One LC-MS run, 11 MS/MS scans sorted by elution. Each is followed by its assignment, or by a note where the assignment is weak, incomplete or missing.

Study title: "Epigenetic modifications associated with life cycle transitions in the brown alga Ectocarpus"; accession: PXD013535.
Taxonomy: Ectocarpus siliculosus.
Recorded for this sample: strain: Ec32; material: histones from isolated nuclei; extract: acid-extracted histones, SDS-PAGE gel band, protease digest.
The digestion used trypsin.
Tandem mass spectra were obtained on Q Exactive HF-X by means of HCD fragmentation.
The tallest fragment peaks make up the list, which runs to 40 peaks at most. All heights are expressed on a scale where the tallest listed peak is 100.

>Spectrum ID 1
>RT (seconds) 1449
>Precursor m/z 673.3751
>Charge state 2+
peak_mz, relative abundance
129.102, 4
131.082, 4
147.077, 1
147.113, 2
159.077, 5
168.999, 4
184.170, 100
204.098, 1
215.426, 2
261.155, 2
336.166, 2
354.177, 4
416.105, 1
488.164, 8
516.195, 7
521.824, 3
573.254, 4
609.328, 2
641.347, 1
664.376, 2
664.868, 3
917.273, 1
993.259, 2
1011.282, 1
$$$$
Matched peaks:
* 147.113 = y1
* 261.155 = y2
* 521.824 = y9++
* 129.102 = y1-H2O
* 664.376 = p-H2O++
* 664.868 = p-NH3++
Putative IDs:
  TSDVRVDAKLNK	strong, 90%
Modified residues: none
Monoisotopic mass: 1344.7361 Da
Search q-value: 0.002
Protein: 60S ribosomal protein L31 (Esi_0141_0063, D8LF70)
Residues: 49-60
Order not shown by the fragments: T1-D3, V4-L10

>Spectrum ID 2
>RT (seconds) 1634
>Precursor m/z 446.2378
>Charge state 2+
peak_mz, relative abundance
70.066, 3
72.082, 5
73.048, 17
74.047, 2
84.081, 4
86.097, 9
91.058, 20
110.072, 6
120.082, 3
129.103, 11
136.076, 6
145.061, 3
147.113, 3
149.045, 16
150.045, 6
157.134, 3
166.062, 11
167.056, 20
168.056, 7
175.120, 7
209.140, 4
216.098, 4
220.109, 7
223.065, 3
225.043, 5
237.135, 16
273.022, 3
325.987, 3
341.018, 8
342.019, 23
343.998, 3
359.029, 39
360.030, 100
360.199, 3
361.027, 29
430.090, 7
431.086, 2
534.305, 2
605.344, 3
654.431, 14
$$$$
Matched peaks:
* 175.120 = y1
* 534.305 = y4
* 605.344 = y5
* 145.061 = b2
* 216.098 = b3
* 70.066 = imm P
* 72.082 = imm V
* 136.076 = imm Y
Putative IDs:
  SGAAAVYPR	strong, 90%
Modified residues: none
Monoisotopic mass: 890.4610 Da
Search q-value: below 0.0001
Protein: Cellulose synthase (UDP-forming), family GT2 (Esi_0004_0105, D8LMC3)
Residues: 300-308
Order not shown by the fragments: S1-G2, V6-P8

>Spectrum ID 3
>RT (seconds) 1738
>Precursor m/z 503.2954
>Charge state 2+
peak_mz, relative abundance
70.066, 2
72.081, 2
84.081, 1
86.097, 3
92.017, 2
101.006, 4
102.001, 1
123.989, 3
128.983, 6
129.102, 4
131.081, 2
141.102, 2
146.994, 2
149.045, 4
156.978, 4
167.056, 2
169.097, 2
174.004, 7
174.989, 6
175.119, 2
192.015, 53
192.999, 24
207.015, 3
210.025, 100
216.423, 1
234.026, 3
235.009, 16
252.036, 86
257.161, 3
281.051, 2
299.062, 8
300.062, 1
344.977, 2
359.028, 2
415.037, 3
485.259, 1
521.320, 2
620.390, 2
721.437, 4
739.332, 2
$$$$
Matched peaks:
* 521.320 = y4
* 620.390 = y5
* 721.437 = y6
* 129.102 = y1-H2O
* 72.081 = imm V
* 84.081 = imm K-NH3
Putative IDs:
  AGGVTVAFRK	strong, 90%
Modified residues: none
Monoisotopic mass: 1004.5767 Da
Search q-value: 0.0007
Protein: Uncharacterized protein (Esi_0044_0133, D8LNG7)
Residues: 37-46
Order not shown by the fragments: A1-V4, A7-K10

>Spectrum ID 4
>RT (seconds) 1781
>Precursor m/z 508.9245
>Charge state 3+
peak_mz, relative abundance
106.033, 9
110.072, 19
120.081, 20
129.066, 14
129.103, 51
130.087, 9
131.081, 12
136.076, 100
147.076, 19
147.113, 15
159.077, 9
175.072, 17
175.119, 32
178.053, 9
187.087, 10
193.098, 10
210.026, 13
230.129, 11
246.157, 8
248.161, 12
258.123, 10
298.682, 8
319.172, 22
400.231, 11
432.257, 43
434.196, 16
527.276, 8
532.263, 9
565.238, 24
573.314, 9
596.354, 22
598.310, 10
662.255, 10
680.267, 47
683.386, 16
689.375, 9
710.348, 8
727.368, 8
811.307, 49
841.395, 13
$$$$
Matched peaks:
* 175.119 = y1
* 400.231 = y4
* 596.354 = y6
* 298.682 = y6++
* 683.386 = y7
* 727.368 = y14++
* 129.066 = b2
* 573.314 = y11-NH3++
* 110.072 = imm H
Putative IDs:
  AGSM[Oxidation]QTLHSPVAGPR	strong, 90%
Modified residues: oxidation on M4
Monoisotopic mass: 1523.7515 Da
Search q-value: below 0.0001
Protein: Importin N-terminal domain-containing protein (Esi_0013_0190, D8LEE3)
Residues: 93-107
Order not shown by the fragments: S3-H8, P10-V11, A12-P14

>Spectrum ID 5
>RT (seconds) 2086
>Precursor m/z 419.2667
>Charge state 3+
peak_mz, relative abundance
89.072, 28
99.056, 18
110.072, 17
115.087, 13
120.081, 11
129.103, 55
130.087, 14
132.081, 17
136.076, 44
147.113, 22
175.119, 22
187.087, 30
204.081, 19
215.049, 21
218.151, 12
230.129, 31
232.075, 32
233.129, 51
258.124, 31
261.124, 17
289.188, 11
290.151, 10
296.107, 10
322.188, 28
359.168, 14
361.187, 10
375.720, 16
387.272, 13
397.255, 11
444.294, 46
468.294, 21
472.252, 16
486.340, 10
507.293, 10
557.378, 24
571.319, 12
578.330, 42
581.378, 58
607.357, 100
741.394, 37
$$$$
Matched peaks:
* 175.119 = y1
* 387.272 = y3
* 486.340 = y4
* 557.378 = y5
* 359.168 = b3
* 472.252 = b4
* 571.319 = b5
Putative IDs:
  RSDIVKAVVIR	strong, 90%
Modified residues: none
Monoisotopic mass: 1254.7772 Da
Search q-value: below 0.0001
Protein: 50S ribosomal protein L14 (rpl14, D1J742)
Residues: 53-63
Order not shown by the fragments: R1-D3, V9-I10

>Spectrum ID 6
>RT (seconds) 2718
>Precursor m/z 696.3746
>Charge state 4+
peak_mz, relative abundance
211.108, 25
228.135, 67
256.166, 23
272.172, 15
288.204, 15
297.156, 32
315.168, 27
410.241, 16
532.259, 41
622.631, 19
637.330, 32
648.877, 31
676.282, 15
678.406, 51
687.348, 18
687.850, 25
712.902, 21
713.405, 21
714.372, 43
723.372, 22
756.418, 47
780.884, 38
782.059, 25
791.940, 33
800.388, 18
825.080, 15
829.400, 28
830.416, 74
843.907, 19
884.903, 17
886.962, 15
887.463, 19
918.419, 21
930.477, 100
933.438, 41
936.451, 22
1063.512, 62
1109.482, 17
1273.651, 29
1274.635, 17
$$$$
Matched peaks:
* 272.172 = y2
* 648.877 = y14++
* 712.902 = y16++
* 756.418 = y17++
* 791.940 = y18++
* 256.166 = b3
* 713.405 = y16++ isotope
Putative IDs:
  IAAISSAGTTAANAASGAGGGAGGIEVAKKPR	weak, 60%

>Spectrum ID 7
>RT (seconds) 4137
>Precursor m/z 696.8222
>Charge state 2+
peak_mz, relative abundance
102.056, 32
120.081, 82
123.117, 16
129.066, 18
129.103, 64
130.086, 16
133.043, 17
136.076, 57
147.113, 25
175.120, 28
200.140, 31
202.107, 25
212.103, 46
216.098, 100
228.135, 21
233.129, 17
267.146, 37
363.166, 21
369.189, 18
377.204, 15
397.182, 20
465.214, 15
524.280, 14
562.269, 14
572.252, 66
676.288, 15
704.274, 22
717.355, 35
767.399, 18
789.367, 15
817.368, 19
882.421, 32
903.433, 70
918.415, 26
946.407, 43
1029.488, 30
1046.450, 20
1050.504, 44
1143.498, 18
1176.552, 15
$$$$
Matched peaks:
* 175.120 = y1
* 717.355 = y7
* 903.433 = y8
* 1050.504 = y9
* 212.103 = b3
* 676.288 = b6
* 228.135 = int VGA
* 102.056 = imm E
* 120.081 = imm F
Putative IDs:
  GGPMFWADEVGAR	strong, 90%
Modified residues: none
Monoisotopic mass: 1391.6292 Da
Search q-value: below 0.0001
Protein: Enoyl-Coenzyme A hydratase/3-hydroxyacyl Coenzyme A dehydrogenase (Esi_0063_0042, D7G579)
Residues: 659-671
Order not shown by the fragments: G1-P3, A7-A12

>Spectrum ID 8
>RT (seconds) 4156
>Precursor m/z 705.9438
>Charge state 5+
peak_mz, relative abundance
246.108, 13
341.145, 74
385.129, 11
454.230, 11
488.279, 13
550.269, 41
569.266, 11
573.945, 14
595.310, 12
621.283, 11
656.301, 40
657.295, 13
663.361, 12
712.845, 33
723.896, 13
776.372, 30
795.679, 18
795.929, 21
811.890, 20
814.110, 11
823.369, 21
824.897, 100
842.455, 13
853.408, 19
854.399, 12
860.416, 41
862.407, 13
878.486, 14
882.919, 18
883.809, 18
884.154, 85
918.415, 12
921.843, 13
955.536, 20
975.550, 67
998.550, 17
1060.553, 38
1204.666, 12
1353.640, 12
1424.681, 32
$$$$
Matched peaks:
* 663.361 = y5
* 656.301 = y11++
* 811.890 = y14++
* 860.416 = y15++
* 573.945 = y15+++
* 385.129 = b3
* 1353.640 = b12
Putative IDs:
  SHC[Carbamidomethyl]IAEVEKDAIPENLPPLTADFAEDK[Methyl]DVC[Carbamidomethyl]K	weak, 55%
  SHC[Carbamidomethyl]IAEVEKDAIPENLPPLTADFAEDKDVC[Carbamidomethyl]K[Methyl]	very weak, 5%

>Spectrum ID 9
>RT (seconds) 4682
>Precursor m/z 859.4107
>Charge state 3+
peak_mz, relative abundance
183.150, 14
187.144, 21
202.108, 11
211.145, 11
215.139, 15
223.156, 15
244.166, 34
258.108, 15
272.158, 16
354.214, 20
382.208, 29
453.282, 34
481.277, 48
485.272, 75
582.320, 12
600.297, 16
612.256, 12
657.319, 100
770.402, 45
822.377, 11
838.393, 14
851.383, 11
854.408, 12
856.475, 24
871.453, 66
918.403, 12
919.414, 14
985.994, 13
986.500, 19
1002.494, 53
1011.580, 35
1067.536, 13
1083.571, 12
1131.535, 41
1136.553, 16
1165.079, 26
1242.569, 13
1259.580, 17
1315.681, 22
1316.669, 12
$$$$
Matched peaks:
* 244.166 = y2
* 485.272 = y5
* 600.297 = y6
* 657.319 = y7
* 770.402 = y8
* 871.453 = y9
* 1002.494 = y10
* 1131.535 = y11
* 382.208 = b5
* 481.277 = b6
* 582.320 = b7
* 1067.536 = b12
* 1242.569 = y12-NH3
* 1136.553 = b13-H2O
* 354.214 = a5
* 453.282 = a6
* 183.150 = int PL-CO
* 187.144 = int TL-CO
* 211.145 = int PL
* 215.139 = int TL
* 258.108 = int QE
* 272.158 = int TIG
Putative IDs:
  GGGPLVTLEDGASYQEMTIGDGPSPK	very strong, 99%
Modified residues: none
Monoisotopic mass: 2575.2112 Da
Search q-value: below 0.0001
Protein: peptidylprolyl isomerase (FKB9, D8LJL8)
Residues: 73-98
Order not shown by the fragments: G1-L5, L8-A12, S13-Q15, G22-S24, P25-K26

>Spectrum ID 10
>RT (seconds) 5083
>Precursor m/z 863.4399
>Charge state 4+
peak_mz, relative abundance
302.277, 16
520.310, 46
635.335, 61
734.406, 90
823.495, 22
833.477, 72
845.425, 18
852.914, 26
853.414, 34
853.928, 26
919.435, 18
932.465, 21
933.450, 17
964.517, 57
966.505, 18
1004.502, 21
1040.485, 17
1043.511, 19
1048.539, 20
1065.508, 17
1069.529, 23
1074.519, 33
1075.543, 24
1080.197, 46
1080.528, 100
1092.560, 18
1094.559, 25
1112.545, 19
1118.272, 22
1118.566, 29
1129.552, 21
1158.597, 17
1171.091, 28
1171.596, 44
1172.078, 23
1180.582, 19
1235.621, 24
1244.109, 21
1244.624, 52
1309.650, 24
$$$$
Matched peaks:
* 520.310 = y5
* 635.335 = y6
* 734.406 = y7
* 833.477 = y8
* 964.517 = y9
* 1092.560 = y10
* 852.914 = y16++
* 1080.197 = y30+++
* 1043.511 = b19++
* 1129.552 = b21++
* 1244.109 = b23++
* 1309.650 = b24++
* 1075.543 = y10-NH3
* 1171.091 = b22-H2O++
* 1171.596 = b22-NH3++
* 1235.621 = b23-NH3++
* 853.414 = y16++ isotope
* 1080.528 = y30+++ isotope
Putative IDs:
  VINDNFGIKEALMTTVHAMTATQMVVDGTSKK	strong, 90%
Modified residues: none
Monoisotopic mass: 3449.7357 Da
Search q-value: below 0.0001
Protein: Glyceraldehyde-3-phosphate dehydrogenase (GAP, D7FSU9)
Residues: 205-236
Order not shown by the fragments: V1-I2, N3-V16, H17-M19, T20-A21, G28-K32

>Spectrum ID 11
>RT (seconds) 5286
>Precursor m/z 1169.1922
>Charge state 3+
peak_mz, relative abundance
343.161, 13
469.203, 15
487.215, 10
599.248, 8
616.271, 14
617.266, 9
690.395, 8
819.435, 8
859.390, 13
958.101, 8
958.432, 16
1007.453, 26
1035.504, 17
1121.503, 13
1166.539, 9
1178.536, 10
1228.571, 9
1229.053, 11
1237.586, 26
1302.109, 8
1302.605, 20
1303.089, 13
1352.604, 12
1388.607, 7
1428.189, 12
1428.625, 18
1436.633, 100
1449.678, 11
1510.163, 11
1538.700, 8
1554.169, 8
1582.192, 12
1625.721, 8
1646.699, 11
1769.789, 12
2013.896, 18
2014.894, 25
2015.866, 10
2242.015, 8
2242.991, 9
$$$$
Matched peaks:
* 690.395 = y6
* 819.435 = y7
* 1035.504 = y9
* 1166.539 = y10
* 1237.586 = y11
* 1352.604 = y12
* 1538.700 = y13
* 1625.721 = y14
* 1769.789 = y16
* 2013.896 = y18
* 1007.453 = y18++
* 2242.015 = y21
* 1121.503 = y21++
* 1228.571 = y23++
* 1302.109 = y24++
* 1436.633 = y27++
* 1510.163 = y28++
* 1582.192 = y30++
* 1646.699 = y31++
* 343.161 = b3
* 487.215 = b5
* 469.203 = b5-H2O
* 616.271 = b6-H2O
* 617.266 = b6-NH3
* 1302.605 = y24++ isotope
* 2014.894 = y18 isotope
Putative IDs:
  NVEGSFPGDFTLGGNPFGSSWDAMSEETQASKR	very strong, 99%
Modified residues: none
Monoisotopic mass: 3504.5528 Da
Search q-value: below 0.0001
Order not shown by the fragments: N1-V2, G4-S5, P7-D9, T11-L12, G13-N15, P16-F17, G18-S19, S25-E26, T28-R33